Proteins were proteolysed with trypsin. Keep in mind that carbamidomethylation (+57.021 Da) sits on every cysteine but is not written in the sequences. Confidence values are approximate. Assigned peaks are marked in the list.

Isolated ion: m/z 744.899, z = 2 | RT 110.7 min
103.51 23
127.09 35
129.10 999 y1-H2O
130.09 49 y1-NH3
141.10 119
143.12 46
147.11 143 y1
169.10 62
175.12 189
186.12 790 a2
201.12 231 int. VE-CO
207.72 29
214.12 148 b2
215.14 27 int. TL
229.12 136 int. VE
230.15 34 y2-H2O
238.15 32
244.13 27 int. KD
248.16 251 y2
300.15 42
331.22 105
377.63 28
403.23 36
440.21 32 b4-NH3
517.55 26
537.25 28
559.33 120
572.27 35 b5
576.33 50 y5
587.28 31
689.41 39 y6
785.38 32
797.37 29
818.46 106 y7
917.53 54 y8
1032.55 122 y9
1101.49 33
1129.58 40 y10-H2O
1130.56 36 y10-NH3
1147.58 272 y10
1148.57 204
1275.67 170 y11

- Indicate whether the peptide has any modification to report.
  No, nothing to report.

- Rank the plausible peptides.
  NVKDDVELNTLTK
P(correct): 99%